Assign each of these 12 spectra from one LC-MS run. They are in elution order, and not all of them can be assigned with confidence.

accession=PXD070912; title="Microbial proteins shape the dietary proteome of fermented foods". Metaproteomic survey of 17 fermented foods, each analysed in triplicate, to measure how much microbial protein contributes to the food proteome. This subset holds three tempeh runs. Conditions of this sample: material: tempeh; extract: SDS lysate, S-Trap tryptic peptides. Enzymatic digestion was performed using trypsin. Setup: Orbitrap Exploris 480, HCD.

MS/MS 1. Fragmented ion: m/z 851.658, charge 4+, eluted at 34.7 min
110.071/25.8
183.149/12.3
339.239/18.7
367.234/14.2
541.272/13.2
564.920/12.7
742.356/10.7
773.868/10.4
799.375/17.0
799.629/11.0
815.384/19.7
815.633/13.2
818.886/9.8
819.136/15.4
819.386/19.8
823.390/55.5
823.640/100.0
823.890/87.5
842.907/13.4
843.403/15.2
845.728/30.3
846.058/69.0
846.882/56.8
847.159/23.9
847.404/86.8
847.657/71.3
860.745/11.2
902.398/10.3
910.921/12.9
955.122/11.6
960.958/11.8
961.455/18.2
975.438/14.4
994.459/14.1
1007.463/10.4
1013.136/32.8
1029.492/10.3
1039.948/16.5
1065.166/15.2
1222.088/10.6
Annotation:
541.272,y(4)+
961.455,y(8)+
773.868,y(14)++
960.958,y(18)++
1029.492,y(19)++
1013.136,y(29)+++
1065.166,y(31)+++
823.390,y(32)++++
367.234,b(4)+
742.356,b(15)++
843.403,b(17)++
1222.088,b(25)++
860.745,b(26)+++
955.122,b(29)+++
183.149,a(2)+
339.239,a(4)+
847.159,prec-H2O++++
847.404,prec-NH3++++
110.071,imm. H
823.640,y(32)++++ iso1
823.890,y(32)++++ iso2
847.657,prec-NH3++++ iso1
Peptide candidates:
#1 LPGVGGGN(deam)NNKEHAHTTTAPTTATNHPADQHEK 30%
#2 LPGVGGGNN(deam)NKEHAHTTTAPTTATNHPADQHEK 30%
#3 LPGVGGGNNN(deam)KEHAHTTTAPTTATNHPADQHEK 25%
#4 none of these 15%
Observed mass: 3402.603 Da

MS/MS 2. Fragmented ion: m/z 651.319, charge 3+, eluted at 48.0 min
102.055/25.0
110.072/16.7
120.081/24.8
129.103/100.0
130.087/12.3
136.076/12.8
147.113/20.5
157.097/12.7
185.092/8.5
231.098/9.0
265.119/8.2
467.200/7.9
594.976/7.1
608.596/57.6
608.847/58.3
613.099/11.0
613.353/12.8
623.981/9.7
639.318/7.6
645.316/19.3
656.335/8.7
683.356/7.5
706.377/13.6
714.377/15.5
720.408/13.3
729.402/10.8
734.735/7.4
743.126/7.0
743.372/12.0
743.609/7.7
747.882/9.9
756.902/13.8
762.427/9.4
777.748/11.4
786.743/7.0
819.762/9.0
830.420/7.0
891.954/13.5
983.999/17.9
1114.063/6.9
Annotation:
147.113,y(1)+
714.377,y(8)+
706.377,y(15)++
756.902,y(16)++
830.420,y(17)++
129.103,y(1)-H2O+
130.087,y(1)-NH3+
102.055,a(1)+
265.119,a(2)+
645.316,prec-H2O+++
110.072,imm. H
136.076,imm. Y
Peptide candidates:
#1 EYM(ox)TGPVHGIHPLAN(deam)GGGK 70%
#2 none of these 30%
Observed mass: 1950.935 Da

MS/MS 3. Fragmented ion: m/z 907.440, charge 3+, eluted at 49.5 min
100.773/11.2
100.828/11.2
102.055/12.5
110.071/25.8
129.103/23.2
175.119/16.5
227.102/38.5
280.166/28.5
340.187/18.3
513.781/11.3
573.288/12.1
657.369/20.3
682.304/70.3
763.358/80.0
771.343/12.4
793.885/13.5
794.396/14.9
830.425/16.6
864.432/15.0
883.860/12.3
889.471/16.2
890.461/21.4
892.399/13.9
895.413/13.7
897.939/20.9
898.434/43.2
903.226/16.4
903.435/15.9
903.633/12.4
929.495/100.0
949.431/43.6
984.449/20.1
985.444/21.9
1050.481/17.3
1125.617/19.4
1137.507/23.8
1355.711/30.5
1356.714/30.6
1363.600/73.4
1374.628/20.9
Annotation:
175.119,y(1)+
763.358,y(7)+
892.399,y(8)+
949.431,y(9)+
1050.481,y(10)+
1137.507,y(11)+
1363.600,y(13)+
682.304,y(13)++
895.413,y(17)++
830.425,b(8)+
929.495,b(9)+
513.781,b(10)++
1125.617,b(11)+
1355.711,b(13)+
129.103,a(2)+
227.102,int. EP
102.055,imm. E
1356.714,b(13)+ iso1
Peptide candidates:
#1 VGTVKSEEVPVTEPESTGEPSESTSR picked at isotope +2 90%
Calculated mass: 2717.2879 Da; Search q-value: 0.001; Observed mass: 2719.298 Da (M+2 peak)

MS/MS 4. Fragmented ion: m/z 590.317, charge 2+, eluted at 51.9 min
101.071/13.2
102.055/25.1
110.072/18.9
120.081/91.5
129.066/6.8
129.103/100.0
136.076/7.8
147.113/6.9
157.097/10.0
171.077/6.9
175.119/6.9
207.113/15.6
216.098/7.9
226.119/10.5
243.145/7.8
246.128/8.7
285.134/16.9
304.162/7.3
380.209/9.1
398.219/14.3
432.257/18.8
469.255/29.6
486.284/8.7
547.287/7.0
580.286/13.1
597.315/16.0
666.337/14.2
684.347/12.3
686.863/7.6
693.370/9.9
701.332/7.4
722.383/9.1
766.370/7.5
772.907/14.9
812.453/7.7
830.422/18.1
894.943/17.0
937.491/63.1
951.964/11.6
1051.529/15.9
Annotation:
175.119,y(1)+
580.286,y(5)+
693.370,y(6)+
937.491,y(8)+
1051.529,y(9)+
243.145,b(2)+
226.119,b(2)-NH3+
120.081,imm. F
Peptide candidates:
#1 KNPFLFGSNR 99%
Calculated mass: 1178.6196 Da; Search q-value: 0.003; Observed mass: 1178.619 Da; Cleavage: one end was not made by the enzyme

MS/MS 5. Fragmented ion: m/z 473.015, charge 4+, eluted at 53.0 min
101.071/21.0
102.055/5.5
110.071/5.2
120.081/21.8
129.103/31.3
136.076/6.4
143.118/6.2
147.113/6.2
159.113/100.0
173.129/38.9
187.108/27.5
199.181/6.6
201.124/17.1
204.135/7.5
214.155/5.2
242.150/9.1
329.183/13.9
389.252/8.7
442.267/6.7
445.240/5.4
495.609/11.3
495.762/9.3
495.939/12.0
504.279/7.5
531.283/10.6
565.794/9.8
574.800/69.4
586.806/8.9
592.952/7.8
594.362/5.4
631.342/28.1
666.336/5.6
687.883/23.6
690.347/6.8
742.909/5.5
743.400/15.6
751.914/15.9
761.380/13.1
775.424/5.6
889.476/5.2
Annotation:
147.113,y(1)+
204.135,y(2)+
389.252,y(4)+
504.279,y(5)+
690.347,y(7)+
761.380,y(8)+
889.476,y(9)+
445.240,y(9)++
495.762,y(10)++
531.283,y(11)++
574.800,y(12)++
631.342,y(13)++
687.883,y(14)++
751.914,y(15)++
187.108,b(2)+
129.103,y(1)-H2O+
565.794,y(12)-H2O++
742.909,y(15)-H2O++
743.400,y(15)-NH3++
159.113,a(2)+
173.129,int. SL-CO
201.124,int. SL
214.155,int. LQ-CO
242.150,int. LQ
329.183,int. SLQ
442.267,int. SLQL
101.071,imm. Q
Peptide candidates:
#1 SVSLQLISATKADAN(deam)GKGK 98%
Calculated mass: 1888.0266 Da; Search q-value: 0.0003; Observed mass: 1888.031 Da

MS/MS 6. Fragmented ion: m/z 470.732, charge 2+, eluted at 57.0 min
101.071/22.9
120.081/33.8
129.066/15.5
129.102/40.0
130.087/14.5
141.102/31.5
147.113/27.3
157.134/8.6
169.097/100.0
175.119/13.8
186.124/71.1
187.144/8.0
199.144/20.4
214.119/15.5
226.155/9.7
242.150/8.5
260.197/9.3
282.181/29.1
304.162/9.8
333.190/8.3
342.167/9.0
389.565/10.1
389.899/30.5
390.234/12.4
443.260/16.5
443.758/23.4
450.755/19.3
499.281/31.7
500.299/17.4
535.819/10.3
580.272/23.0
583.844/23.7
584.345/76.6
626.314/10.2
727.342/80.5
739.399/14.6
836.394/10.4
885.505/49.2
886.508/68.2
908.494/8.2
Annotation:
175.119,y(1)+
304.162,y(2)+
580.272,y(4)+
727.342,y(5)+
214.119,b(2)+
186.124,a(2)+
333.190,a(3)+
120.081,imm. F
Peptide candidates:
#1 NVFFEER 95%
Calculated mass: 939.4450 Da; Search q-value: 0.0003; Observed mass: 939.449 Da; Cleavage: one end was not made by the enzyme

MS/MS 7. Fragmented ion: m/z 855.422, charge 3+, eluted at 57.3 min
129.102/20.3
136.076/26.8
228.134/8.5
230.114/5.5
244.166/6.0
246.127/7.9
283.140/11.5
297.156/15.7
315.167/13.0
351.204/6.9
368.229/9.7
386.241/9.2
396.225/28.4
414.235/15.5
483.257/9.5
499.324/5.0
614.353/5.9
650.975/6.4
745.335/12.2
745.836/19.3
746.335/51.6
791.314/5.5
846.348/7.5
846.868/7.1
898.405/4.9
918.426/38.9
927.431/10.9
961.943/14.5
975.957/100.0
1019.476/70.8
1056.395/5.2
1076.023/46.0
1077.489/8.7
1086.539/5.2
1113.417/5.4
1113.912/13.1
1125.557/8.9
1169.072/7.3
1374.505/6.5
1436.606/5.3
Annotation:
244.166,y(2)+
927.431,y(15)++
975.957,y(16)++
1019.476,y(17)++
1076.023,y(18)++
1125.557,y(19)++
1169.072,y(20)++
228.134,b(3)+
315.167,b(4)+
414.235,b(5)+
614.353,b(7)+
918.426,y(15)-H2O++
297.156,b(4)-H2O+
396.225,b(5)-H2O+
386.241,a(5)+
Peptide candidates:
#1 GGLSVISPPTEEQQQRPEEEEKP 90%
Calculated mass: 2563.2402 Da; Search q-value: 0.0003; Observed mass: 2563.244 Da; Cleavage: one end was not made by the enzyme

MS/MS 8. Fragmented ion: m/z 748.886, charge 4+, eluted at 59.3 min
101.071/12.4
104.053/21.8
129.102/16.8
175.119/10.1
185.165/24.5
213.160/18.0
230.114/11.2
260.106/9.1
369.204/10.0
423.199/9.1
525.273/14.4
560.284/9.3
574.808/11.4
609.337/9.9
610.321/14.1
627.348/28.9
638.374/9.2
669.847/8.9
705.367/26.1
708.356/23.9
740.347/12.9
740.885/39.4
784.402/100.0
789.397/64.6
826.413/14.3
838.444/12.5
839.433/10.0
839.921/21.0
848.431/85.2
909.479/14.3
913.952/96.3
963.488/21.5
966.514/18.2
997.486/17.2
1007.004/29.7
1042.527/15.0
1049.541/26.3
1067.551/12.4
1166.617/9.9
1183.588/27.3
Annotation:
175.119,y(1)+
369.204,y(3)+
638.374,y(6)+
966.514,y(9)+
669.847,y(12)++
705.367,y(13)++
740.885,y(14)++
784.402,y(15)++
848.431,y(16)++
913.952,y(17)++
963.488,y(18)++
1007.004,y(19)++
1042.527,y(20)++
1183.588,y(24)++
789.397,y(24)+++
213.160,b(2)+
627.348,b(6)+
838.444,b(9)+
909.479,b(10)+
1067.551,b(12)+
1166.617,b(13)+
839.433,y(16)-H2O++
839.921,y(16)-NH3++
609.337,b(6)-H2O+
610.321,b(6)-NH3+
1049.541,b(12)-H2O+
185.165,a(2)+
230.114,int. QT
260.106,int. MQ
101.071,imm. Q
104.053,imm. M
Peptide candidates:
#1 VLGQTQPGGAASVMQSAATRN(deam)EQAGLVGHR 75%
#2 VLGQTQPGGAASVMQSAATRNEQ(deam)AGLVGHR 20%
Observed mass: 2991.515 Da

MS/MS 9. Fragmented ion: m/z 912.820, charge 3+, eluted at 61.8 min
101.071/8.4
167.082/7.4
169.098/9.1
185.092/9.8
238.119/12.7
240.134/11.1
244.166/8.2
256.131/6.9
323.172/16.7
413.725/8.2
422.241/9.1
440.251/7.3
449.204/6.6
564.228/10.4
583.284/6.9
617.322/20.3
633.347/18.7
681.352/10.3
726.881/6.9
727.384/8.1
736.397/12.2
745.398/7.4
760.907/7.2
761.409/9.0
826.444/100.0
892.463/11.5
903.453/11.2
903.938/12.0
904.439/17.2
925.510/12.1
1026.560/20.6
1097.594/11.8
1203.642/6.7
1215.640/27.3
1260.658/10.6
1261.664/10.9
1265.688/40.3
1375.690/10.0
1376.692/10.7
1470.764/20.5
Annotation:
244.166,y(2)+
826.444,y(8)+
413.725,y(8)++
925.510,y(9)+
1026.560,y(10)+
1097.594,y(11)+
1265.688,y(13)+
633.347,y(13)++
760.907,y(16)++
681.352,b(7)+
1215.640,b(12)+
1470.764,b(15)+
726.881,b(15)-H2O++
167.082,int. PS-H2O
169.098,int. AP
185.092,int. PS
238.119,int. APS-H2O
240.134,int. APA
256.131,int. APS
440.251,int. PVDK
583.284,int. PQSAQA
101.071,imm. Q
727.384,b(15)-H2O++ iso1
761.409,y(16)++ iso1
Peptide candidates:
#1 LAQGPVDKSFTAPSAPAATVPQSAQAPK picked at isotope +1 90%
Calculated mass: 2734.4290 Da; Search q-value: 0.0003; Observed mass: 2735.438 Da (M+1 peak)

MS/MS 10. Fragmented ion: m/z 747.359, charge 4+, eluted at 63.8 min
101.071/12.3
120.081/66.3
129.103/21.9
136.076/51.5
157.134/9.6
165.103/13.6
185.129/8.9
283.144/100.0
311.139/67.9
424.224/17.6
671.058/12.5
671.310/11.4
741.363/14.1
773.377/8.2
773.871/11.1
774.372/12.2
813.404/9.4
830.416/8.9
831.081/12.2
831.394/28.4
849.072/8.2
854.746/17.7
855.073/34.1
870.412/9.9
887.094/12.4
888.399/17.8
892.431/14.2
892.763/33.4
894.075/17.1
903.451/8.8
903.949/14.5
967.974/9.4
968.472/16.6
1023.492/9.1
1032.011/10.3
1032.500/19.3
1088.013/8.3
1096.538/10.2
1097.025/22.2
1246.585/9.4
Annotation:
741.363,y(7)+
870.412,y(8)+
773.871,y(13)++
830.416,y(14)++
903.949,y(15)++
968.472,y(16)++
1032.500,y(17)++
1097.025,y(18)++
774.372,y(19)+++
1246.585,y(21)++
831.394,y(21)+++
855.073,y(22)+++
892.763,y(23)+++
311.139,b(2)+
424.224,b(3)+
129.103,y(1)-H2O+
1023.492,y(17)-H2O++
1088.013,y(18)-H2O++
283.144,a(2)+
157.134,int. LA-CO
185.129,int. LA
101.071,imm. Q
120.081,imm. F
136.076,imm. Y
Peptide candidates:
#1 FYLAGNQEQEFLKYQQEQ(deam)GGHQSQK 75%
#2 none of these 25%
Observed mass: 2985.407 Da

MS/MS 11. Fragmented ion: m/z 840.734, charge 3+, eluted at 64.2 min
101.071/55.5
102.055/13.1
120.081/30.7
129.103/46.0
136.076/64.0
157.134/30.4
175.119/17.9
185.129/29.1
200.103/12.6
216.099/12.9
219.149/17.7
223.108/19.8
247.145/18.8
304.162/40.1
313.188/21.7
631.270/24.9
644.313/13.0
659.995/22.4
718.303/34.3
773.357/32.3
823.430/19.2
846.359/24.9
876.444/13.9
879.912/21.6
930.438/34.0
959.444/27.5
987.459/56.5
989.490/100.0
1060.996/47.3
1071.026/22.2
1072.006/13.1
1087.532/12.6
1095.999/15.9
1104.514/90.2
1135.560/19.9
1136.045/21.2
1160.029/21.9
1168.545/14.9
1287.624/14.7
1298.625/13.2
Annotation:
175.119,y(1)+
304.162,y(2)+
631.270,y(5)+
718.303,y(6)+
846.359,y(7)+
959.444,y(8)+
1087.532,y(9)+
1287.624,y(11)+
644.313,y(11)++
879.912,y(15)++
930.438,y(16)++
987.459,y(17)++
1060.996,y(18)++
1104.514,y(19)++
1168.545,y(20)++
185.129,b(2)+
313.188,b(3)+
1095.999,y(19)-NH3++
1160.029,y(20)-NH3++
157.134,a(2)+
200.103,int. AQ
216.099,int. QS
101.071,imm. Q
102.055,imm. E
120.081,imm. F
Peptide candidates:
#1 LAQSFNTNEDIAEKLQSPDDER 99%
Calculated mass: 2519.1776 Da; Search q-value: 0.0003; Observed mass: 2519.180 Da; Cleavage: one end was not made by the enzyme

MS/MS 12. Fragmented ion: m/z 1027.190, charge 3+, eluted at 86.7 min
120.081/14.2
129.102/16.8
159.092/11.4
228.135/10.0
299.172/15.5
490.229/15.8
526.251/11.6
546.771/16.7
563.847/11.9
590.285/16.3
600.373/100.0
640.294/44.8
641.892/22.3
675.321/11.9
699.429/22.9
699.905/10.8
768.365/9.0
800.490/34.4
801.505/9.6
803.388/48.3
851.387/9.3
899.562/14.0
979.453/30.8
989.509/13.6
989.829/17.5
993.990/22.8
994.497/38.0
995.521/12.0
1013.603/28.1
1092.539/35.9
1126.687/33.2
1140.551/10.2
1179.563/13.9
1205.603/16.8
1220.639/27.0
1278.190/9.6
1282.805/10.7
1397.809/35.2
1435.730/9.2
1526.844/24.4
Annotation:
600.373,y(5)+
699.429,y(6)+
800.490,y(7)+
899.562,y(8)+
1013.603,y(9)+
1126.687,y(10)+
563.847,y(10)++
641.892,y(12)++
1397.809,y(13)+
1526.844,y(14)+
1220.639,y(22)++
526.251,b(5)+
640.294,b(6)+
851.387,b(8)+
979.453,b(9)+
1092.539,b(10)+
1179.563,b(11)+
129.102,y(1)-H2O+
228.135,int. LN
Peptide candidates:
#1 LPEDANPNQISC(cam)TLEN(deam)GVLNVTVPKVEK 90%
#2 PLEDANPNQISC(cam)TLEN(deam)GVLNVTVPKVEK 10%
Calculated mass: 3078.5543 Da; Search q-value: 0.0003; Observed mass: 3078.548 Da